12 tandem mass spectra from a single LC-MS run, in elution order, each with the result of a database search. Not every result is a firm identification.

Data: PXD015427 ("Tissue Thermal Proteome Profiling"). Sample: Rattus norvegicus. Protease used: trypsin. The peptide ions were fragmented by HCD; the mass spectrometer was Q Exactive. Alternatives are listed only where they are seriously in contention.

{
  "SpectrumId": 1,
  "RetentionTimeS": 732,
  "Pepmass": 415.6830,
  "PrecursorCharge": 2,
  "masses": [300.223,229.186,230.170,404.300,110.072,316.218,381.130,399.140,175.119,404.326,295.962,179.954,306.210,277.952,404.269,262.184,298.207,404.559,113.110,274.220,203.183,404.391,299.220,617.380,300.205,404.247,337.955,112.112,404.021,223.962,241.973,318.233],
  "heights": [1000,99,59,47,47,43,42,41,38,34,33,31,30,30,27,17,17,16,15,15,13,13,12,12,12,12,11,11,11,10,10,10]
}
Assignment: unknown

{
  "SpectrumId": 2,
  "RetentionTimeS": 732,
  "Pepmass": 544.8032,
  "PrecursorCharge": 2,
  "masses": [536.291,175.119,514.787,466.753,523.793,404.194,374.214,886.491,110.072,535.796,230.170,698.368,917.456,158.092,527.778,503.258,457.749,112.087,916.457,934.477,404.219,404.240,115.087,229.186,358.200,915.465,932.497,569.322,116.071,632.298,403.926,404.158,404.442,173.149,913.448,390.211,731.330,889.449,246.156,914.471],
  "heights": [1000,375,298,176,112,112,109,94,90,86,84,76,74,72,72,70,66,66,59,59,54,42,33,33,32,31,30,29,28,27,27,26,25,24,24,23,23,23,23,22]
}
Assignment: (tmt)-AREEQAR [80%]
Fragment annotation: 536.291 (prec-NH3++), 175.119 (y(1)), 374.214 (y(3)), 535.796 (prec-H2O++), 230.170 (whole tag), 698.368 (b(4)-NH3), 158.092 (y(1)-NH3), 503.258 (y(4)), 457.749 (b(6)++), 112.087 (R-NH3 immonium), 358.200 (b(4)++), 569.322 (b(3)-NH3), 632.298 (y(5)), 246.156 (y(2))

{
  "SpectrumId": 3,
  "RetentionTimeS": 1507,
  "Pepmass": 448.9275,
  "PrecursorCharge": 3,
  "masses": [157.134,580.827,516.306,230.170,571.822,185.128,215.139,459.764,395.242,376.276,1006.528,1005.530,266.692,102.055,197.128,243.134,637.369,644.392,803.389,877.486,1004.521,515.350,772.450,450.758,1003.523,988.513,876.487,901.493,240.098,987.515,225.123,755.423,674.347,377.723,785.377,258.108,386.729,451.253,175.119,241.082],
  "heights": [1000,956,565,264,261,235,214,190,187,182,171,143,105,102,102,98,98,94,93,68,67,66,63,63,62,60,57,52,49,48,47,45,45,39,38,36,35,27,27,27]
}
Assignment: unknown

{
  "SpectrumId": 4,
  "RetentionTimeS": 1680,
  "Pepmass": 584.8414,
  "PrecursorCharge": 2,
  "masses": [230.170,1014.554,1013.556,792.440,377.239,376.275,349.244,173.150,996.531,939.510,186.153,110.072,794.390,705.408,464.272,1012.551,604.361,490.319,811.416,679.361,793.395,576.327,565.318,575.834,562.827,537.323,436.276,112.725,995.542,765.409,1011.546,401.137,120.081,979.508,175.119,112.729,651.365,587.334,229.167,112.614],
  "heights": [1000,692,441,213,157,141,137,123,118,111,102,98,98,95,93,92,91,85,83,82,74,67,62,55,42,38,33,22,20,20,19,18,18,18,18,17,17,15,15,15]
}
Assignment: (tmt)-FSTGGGGK(tmt) [80%]
Fragment annotation: 230.170 (whole tag), 792.440 (y(7)), 377.239 (b(1)), 376.275 (y(1)), 349.244 (a(1)), 705.408 (y(6)), 464.272 (b(2)), 604.361 (y(5)), 490.319 (y(3)), 679.361 (b(5)), 576.327 (prec-NH3++), 565.318 (b(3)), 575.834 (prec-H2O++), 537.323 (a(3)), 436.276 (a(2)), 120.081 (F immonium), 651.365 (a(5)), 587.334 (y(5)-NH3)

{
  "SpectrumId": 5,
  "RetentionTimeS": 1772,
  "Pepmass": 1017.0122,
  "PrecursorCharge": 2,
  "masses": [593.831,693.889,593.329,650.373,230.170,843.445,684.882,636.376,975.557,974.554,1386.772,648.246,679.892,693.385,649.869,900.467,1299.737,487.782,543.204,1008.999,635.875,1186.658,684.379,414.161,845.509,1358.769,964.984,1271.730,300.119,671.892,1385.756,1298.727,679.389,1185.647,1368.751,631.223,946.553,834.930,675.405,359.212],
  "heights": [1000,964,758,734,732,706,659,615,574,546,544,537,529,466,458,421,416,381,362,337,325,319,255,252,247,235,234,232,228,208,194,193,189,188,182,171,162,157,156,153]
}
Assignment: (tmt)-EEK(tmt)EPNLSPSDNES [75%]
Fragment annotation: 230.170 (whole tag), 975.557 (b(4) M+1), 974.554 (b(4)), 648.246 (y(6)), 693.385 (b(8)++), 649.869 (b(7)++), 543.204 (internal-PSDNE), 684.379 (b(8)-H2O++), 414.161 (internal-PSDN), 845.509 (b(3)), 300.119 (internal-PSD), 1385.756 (b(8)), 1298.727 (b(7)), 1185.647 (b(6)), 1368.751 (b(8)-NH3), 631.223 (y(6)-NH3), 946.553 (a(4)), 359.212 (b(1))

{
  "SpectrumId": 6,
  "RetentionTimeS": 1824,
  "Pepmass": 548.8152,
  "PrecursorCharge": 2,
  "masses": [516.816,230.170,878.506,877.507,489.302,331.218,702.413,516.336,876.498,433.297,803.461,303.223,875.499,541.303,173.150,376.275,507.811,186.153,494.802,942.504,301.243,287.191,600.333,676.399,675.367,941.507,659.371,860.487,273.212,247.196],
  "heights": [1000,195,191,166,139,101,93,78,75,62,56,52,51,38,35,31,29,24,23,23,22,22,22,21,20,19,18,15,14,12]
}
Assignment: unidentified

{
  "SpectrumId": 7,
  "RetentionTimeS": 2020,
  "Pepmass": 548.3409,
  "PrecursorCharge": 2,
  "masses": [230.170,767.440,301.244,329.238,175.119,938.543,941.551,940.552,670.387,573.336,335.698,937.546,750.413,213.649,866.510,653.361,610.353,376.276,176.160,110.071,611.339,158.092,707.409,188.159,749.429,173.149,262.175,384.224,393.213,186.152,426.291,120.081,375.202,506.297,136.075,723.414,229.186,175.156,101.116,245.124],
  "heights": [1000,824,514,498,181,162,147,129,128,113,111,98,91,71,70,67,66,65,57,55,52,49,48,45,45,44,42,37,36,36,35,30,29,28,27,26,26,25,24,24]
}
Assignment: (tmt)-VPPPTLSR [70%]
Fragment annotation: 230.170 (whole tag), 767.440 (y(7)), 301.244 (a(1)), 329.238 (b(1)), 175.119 (y(1)), 670.387 (y(6)), 573.336 (y(5)), 335.698 (y(6)++), 750.413 (y(7)-NH3), 653.361 (y(6)-NH3), 158.092 (y(1)-NH3), 749.429 (y(7)-H2O), 384.224 (y(7)++), 393.213 (internal-PPPT), 426.291 (b(2)), 506.297 (internal-PPPTL), 245.124 (y(2)-NH3)

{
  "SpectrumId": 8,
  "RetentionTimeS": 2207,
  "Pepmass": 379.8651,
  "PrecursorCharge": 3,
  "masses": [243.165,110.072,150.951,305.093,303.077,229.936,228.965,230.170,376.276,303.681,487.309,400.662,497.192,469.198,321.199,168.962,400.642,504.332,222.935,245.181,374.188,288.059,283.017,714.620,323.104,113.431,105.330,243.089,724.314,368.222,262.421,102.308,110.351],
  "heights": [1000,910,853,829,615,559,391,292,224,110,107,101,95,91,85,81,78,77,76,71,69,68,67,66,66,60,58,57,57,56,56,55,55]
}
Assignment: unidentified

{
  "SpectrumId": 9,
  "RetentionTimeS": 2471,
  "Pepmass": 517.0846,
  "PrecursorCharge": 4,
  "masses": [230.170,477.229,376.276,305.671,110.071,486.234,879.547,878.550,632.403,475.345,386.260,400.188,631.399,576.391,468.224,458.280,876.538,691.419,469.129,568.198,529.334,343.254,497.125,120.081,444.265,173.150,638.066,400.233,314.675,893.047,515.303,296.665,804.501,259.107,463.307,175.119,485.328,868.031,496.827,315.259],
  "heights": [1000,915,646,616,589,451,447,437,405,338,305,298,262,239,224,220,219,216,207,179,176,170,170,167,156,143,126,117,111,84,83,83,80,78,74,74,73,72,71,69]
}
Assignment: none found

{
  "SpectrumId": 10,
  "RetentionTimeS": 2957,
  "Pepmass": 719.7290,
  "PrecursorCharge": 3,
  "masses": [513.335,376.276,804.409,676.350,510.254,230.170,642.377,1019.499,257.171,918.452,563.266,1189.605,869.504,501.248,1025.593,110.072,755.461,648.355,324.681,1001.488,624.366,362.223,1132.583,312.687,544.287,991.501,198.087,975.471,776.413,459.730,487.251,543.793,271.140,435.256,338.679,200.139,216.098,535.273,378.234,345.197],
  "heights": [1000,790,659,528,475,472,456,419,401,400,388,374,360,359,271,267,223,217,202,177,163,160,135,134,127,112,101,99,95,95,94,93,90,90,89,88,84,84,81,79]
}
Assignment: (tmt)-DAQLASAM(ox)VGRAVEHK(tmt) [55%]
Fragment annotation: 513.335 (y(2)), 376.276 (y(1)), 230.170 (whole tag), 642.377 (y(3)), 257.171 (y(2)++), 1189.605 (b(10)), 110.072 (H immonium), 624.366 (y(3)-H2O), 362.223 (y(4)-H2O++), 1132.583 (b(9)), 312.687 (y(3)-H2O++), 544.287 (b(3)), 345.197 (b(1))

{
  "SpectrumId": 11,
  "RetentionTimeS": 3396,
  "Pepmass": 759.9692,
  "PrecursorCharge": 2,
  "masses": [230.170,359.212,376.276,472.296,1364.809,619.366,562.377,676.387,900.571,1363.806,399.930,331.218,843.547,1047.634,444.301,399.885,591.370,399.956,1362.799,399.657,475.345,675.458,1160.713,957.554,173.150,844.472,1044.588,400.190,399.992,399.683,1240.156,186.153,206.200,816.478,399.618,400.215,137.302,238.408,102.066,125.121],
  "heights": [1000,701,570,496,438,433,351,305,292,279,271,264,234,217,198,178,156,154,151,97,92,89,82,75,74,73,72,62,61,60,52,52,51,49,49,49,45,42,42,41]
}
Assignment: (tmt)-ELREVTSVK(tmt) [60%]
Fragment annotation: 230.170 (whole tag), 359.212 (b(1)), 376.276 (y(1)), 472.296 (b(2)), 562.377 (y(3)), 331.218 (a(1)), 1047.634 (y(7)), 444.301 (a(2)), 475.345 (y(2)), 1160.713 (y(8)), 957.554 (b(6)), 1044.588 (b(7))

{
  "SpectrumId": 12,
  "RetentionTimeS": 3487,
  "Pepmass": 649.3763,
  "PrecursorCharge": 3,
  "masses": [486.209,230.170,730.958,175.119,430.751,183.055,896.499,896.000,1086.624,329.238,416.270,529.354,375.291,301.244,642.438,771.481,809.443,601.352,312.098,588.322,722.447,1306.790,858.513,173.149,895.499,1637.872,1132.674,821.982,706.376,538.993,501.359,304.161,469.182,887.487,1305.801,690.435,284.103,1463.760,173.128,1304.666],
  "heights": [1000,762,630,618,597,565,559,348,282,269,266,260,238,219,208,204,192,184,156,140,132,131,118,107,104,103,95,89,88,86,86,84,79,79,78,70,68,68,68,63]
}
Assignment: unidentified